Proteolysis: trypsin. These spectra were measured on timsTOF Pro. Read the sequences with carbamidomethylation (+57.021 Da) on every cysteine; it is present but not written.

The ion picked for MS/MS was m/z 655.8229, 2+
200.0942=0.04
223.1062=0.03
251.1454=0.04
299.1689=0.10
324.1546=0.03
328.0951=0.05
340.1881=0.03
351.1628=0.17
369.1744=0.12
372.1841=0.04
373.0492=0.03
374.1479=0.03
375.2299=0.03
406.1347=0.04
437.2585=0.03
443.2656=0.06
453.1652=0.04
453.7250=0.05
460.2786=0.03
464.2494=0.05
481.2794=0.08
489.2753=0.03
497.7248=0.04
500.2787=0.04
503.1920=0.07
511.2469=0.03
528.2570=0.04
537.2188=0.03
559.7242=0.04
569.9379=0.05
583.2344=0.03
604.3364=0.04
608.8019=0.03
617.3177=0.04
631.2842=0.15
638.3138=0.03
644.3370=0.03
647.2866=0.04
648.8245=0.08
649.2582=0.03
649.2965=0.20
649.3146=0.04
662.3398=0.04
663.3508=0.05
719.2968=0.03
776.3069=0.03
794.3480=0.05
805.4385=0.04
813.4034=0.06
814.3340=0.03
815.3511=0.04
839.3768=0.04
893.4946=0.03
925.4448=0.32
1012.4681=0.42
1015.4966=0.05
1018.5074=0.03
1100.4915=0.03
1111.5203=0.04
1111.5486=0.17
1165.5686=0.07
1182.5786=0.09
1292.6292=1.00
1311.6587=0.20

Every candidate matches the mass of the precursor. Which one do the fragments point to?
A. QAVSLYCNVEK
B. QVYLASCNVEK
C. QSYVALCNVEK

Answer: A
b and y ion matches: 9 for A, 5 for B and 5 for C.

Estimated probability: 0.99
Assignments:
mz,ion
1012.4681,y(8)
925.4448,y(7)
649.2965,y(5)
1111.5486,y(9)
631.2842,y(5)-H2O
369.1744,b(4)-NH3
299.1689,b(3)
1182.5786,y(10)
481.2794,b(5)-H2O
1165.5686,y(10)-NH3
503.1920,internal CNVE
794.3480,y(6)-H2O
662.3398,b(6)
375.2299,y(3)
644.3370,b(6)-H2O
374.1479,internal CNV
489.2753,y(4)